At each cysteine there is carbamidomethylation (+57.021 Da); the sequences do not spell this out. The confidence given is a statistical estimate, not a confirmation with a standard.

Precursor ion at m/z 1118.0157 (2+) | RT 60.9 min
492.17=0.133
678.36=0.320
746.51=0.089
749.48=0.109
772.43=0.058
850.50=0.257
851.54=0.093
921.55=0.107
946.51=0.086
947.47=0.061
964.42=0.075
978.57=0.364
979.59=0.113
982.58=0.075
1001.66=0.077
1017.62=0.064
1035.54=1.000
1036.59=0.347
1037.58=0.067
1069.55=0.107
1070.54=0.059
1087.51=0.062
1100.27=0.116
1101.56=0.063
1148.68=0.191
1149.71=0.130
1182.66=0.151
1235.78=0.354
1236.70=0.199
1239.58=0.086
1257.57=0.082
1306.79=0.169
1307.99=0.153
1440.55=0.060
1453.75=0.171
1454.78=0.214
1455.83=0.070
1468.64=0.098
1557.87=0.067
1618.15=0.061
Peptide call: EVDSSTYFASLGGATASVADMR, 99%
Mods: none
Formula: C94H147N25O36S
Calculated mass: 2234.0161 Da
Mass error: +0.3 ppm
Intensity explained: 79%
Backbone bonds with an ion: 12 of 21
Protein: Uncharacterized protein (Tb10.70.3940, Q38BP8)
Measured neutral mass: 2234.017 Da
Order taken from the database: E1-D3, S4-Y7, S17-V18, A19-R22
Fragment ions: y4 at 492.17, y6 at 678.36, y7 at 749.48, y8 at 850.50, y9 at 921.55, y10 at 978.57, y11 at 1035.54, y12 at 1148.68, y13 at 1235.78, y14 at 1306.79, y15 at 1453.75, y19^2 at 946.51, b10 at 1087.51, b12 at 1257.57, b16 at 1557.87, y11-18 at 1017.62, b9-18 at 982.58, b10-18 at 1069.55, b11-18 at 1182.66, b12-18 at 1239.58, y8 iso1 at 851.54, y10 iso1 at 979.59, y11 iso1 at 1036.59, y12 iso1 at 1149.71, y13 iso1 at 1236.70

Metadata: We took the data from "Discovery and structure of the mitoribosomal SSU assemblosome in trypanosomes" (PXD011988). Source organism: Trypanosoma brucei brucei TREU927. Conditions of this sample: strain: TREU927; material: affinity-purified mitoribosomal small subunit assembly intermediate. Protease used: trypsin. The measurements were made on LTQ Orbitrap Elite. Expect fragment mass errors of up to 0.5 m/z.